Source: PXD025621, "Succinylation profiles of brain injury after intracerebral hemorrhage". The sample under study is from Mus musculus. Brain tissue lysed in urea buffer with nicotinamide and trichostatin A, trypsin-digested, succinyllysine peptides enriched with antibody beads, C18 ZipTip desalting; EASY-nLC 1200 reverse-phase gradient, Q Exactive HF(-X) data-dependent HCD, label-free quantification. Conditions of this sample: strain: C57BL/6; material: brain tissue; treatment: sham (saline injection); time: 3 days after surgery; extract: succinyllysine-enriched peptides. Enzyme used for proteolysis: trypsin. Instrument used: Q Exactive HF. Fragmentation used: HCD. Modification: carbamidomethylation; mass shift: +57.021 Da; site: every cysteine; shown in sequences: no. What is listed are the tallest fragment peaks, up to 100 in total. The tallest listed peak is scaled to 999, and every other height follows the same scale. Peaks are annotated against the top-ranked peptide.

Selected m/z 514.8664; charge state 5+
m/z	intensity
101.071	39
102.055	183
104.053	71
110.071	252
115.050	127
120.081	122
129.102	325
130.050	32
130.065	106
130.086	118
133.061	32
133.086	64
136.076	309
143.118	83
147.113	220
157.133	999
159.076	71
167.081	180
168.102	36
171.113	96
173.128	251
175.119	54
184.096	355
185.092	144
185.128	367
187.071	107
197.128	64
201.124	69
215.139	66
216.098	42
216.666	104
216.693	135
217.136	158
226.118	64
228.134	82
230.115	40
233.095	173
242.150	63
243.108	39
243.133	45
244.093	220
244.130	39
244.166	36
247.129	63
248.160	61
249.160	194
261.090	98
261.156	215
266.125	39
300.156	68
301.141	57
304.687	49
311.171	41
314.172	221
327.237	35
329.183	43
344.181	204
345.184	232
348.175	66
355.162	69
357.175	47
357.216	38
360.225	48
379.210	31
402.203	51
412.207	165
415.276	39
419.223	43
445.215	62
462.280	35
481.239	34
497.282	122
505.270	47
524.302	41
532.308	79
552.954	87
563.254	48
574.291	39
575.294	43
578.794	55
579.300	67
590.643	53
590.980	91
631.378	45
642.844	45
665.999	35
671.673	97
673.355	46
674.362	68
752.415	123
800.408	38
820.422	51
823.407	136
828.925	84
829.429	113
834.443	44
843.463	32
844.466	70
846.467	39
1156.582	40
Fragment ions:
102.055 → imm(E)
104.053 → imm(M)
110.071 → imm(H)
129.102 → y1-H2O
130.086 → y1-NH3
147.113 → y1
157.133 → a2
185.128 → b2
228.134 → LGG internal
244.093 → GGE internal
244.130 → y2-NH3
261.156 → y2
300.156 → GEL internal
314.172 → b3
355.162 → y6-NH3 2+
357.175 → LGGE internal
360.225 → y3
412.207 → y7 2+
445.215 → b4
462.280 → KPVH internal
497.282 → y4
552.954 → y14 3+
563.254 → PNDHV internal
578.794 → y10 2+
579.300 → y10 2+ iso1
590.643 → y15 3+
590.980 → y15 3+ iso1
642.844 → y11 2+
671.673 → y18 3+
800.408 → y13 2+
820.422 → y14-NH3 2+
823.407 → y7
828.925 → y14 2+
829.429 → y14 2+ iso1
1156.582 → y10
Hits:
* AIEMLGGELGSK(+100.02)KPVHPNDHVNK - 90%
* AIEMLGGELGSKK(+100.02)PVHPNDHVNK - 10%
The peaks do not settle the modification site.
Mods: succinylation on K12 | Monoisotopic mass: 2569.2959 Da | Mass error: -0.1 ppm | Backbone bonds with an ion: 14 of 22 | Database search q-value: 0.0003 | Protein match: Fumarate hydratase, mitochondrial (Fh, P97807) | Species: Mus musculus | Precursor neutral mass: 2569.296 Da | Order not fixed by the main ion series: A1-I2, G6-E8, S11-K12, P14-H16, P17-D19